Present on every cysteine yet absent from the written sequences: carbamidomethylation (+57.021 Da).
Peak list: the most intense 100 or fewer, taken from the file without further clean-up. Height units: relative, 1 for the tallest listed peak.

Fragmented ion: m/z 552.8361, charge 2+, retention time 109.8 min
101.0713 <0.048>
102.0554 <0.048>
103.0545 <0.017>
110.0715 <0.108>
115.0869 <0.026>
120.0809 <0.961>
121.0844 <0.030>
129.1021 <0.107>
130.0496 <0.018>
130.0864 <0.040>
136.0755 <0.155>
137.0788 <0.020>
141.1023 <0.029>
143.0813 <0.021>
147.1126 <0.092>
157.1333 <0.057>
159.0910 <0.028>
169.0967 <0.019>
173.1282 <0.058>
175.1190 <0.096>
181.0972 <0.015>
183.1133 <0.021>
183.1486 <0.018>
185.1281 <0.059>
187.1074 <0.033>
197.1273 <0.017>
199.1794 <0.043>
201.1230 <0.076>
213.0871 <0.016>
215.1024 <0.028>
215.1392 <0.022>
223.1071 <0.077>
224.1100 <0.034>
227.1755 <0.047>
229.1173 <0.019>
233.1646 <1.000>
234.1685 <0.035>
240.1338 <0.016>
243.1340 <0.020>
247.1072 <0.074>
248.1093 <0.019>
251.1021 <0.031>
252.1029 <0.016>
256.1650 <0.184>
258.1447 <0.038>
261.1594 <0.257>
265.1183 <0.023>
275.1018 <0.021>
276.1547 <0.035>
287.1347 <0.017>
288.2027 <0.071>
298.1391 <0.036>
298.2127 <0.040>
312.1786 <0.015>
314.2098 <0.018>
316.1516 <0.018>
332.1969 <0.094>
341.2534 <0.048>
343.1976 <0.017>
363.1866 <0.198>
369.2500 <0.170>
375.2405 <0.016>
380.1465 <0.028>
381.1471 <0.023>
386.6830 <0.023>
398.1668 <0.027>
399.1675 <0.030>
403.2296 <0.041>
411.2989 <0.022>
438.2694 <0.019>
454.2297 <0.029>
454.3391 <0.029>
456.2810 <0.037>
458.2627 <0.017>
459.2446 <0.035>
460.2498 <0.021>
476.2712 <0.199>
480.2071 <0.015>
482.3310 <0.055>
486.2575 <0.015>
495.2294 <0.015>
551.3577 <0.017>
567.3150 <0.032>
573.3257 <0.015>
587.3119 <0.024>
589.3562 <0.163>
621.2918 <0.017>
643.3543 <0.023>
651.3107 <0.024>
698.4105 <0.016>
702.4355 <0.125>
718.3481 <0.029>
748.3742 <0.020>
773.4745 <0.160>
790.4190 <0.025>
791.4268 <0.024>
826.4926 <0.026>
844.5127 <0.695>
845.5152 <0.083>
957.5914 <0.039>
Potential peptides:
1) FIAAIILSEK (0.99)
Modifications: none | Theoretical neutral mass: 1103.6590 Da | Source protein: Plasmalemma vesicle-associated protein (Plvap, Q91VC4) | Protein positions: 131-140 | Species: Mus musculus | Observed mass: 1103.658 Da | Order taken from the database: none
Peak annotations: 147.1126: y1 +K | 276.1547: y2 +E | 363.1866: y3 +S | 476.2712: y4 +L | 589.3562: y5 +I | 702.4355: y6 +I | 773.4745: y7 +A | 844.5127: y8 +A | 957.5914: y9 +I | 261.1594: b2 +FI | 332.1969: b3 +A | 403.2296: b4 +A | 129.1021: y1-H2O | 130.0864: y1-NH3 | 258.1447: y2-H2O | 458.2627: y4-H2O | 459.2446: y4-NH3 | 233.1646: a2 | 375.2405: a4 | 115.0869: AA-CO internal | 143.0813: AA internal | 157.1333: IA-CO internal | 173.1282: LS-CO internal | 183.1133: LS-H2O internal | 185.1281: IA internal | 199.1794: II-CO internal | 201.1230: LS internal | 227.1755: II internal | 256.1650: IAA internal | 298.2127: AII internal | 369.2500: IAAI internal | 411.2989: AIIL internal | 102.0554: immonium E | 120.0809: immonium F | 121.0844: immonium F isotope | 234.1685: a2 isotope | 460.2498: y4-NH3 isotope | 845.5152: y8 isotope

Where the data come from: Derived from Mus musculus. Sample conditions: genotype: wild type; material: bladder; extract: integral membrane fraction (carbonate-extracted); time: adult. For digestion, trypsin was used.